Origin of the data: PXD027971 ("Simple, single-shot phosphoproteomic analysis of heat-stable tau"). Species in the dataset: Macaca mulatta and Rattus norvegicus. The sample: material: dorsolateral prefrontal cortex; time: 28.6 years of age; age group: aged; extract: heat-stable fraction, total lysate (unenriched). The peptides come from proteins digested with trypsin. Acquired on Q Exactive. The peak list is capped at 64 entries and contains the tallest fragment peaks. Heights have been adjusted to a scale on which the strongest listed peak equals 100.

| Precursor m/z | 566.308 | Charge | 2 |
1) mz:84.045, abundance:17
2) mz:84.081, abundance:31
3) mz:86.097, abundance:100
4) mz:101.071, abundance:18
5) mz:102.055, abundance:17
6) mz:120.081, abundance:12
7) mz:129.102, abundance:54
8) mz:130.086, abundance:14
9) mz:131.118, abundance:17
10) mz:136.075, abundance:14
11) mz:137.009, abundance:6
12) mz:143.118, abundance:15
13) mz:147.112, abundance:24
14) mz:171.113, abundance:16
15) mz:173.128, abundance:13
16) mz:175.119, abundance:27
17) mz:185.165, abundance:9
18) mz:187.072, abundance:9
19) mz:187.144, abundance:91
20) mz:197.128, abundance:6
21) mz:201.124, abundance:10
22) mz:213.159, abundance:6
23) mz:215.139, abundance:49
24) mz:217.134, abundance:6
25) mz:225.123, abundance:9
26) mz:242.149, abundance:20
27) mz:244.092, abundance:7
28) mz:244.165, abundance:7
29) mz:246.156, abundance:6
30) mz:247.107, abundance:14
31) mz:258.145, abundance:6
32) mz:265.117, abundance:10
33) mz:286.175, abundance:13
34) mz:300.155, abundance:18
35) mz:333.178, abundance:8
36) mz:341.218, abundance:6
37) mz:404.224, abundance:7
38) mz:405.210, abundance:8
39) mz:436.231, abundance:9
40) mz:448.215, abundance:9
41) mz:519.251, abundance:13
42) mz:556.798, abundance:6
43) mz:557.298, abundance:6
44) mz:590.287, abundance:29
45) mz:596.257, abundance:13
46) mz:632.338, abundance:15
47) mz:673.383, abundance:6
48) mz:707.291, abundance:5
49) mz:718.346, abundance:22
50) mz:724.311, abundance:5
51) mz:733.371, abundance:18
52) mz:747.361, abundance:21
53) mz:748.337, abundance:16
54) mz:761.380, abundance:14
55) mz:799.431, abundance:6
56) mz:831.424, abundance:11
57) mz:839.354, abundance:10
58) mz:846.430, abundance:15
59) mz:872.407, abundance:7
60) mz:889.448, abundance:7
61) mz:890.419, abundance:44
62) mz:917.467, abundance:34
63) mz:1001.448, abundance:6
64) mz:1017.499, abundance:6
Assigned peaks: {"84.05": "Q-NH3 immonium", "84.08": "K-NH3 immonium", "86.10": "L/I immonium", "101.07": "Q immonium", "129.10": "y1-H2O", "130.09": "y1-NH3", "147.11": "y1", "187.14": "a2", "197.13": "b2-H2O", "215.14": "b2", "286.18": "b3", "405.21": "y4", "557.30": "prec-H2O++", "632.34": "y6", "747.36": "y7", "846.43": "y8", "917.47": "y9"}
Proposed sequence: TLAVDQVNGSK
Confidence in the match: 0.90
PTMs: none | Molecular formula: C47H82N14O18 | Calculated monoisotopic mass: 1130.5932 Da | Matched intensity: 48% | Bond coverage: 6 of 10 | Observed mass: 1130.601 Da | Stretches of unproven order: T1-L2, Q6-V7, N8-S10